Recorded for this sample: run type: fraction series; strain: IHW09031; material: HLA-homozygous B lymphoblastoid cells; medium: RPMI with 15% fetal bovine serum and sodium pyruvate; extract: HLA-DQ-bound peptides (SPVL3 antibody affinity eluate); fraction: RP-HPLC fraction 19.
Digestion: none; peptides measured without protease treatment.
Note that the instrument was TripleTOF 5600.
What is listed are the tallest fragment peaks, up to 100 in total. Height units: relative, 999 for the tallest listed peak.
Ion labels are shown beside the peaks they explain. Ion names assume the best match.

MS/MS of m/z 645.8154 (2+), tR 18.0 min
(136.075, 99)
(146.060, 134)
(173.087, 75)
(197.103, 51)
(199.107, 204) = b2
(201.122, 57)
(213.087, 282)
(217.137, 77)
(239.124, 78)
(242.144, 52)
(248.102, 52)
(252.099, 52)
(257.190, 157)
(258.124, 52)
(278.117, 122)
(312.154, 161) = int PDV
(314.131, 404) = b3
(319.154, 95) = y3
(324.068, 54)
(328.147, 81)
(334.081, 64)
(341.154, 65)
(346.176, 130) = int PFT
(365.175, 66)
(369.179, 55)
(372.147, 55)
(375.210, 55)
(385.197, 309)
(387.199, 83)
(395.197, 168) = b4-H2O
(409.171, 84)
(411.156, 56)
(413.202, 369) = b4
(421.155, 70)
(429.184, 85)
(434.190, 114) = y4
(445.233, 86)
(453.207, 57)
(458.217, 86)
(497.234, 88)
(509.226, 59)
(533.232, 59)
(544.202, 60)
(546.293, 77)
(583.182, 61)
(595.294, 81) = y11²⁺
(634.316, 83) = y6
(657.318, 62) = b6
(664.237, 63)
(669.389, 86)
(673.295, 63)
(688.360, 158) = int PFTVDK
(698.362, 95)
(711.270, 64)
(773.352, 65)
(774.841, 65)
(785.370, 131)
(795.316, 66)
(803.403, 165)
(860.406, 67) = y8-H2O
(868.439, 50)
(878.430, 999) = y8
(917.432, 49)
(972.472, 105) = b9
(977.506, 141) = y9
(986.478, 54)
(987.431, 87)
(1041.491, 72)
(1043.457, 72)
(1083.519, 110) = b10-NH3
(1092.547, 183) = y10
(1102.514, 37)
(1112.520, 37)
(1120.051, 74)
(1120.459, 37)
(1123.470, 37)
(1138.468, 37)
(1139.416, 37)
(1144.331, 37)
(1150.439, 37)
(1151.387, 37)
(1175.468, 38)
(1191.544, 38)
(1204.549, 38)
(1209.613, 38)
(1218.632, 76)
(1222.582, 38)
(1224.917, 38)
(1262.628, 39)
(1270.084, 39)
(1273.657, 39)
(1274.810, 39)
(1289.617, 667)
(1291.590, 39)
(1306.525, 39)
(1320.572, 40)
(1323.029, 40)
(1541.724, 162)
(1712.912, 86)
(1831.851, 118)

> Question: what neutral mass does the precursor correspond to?
Applying (m/z − 1.00728) × 2 yields 1289.616 Da.

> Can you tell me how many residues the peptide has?
Residue count: 12.

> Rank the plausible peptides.
TPDVPFTVDKDG (0.99)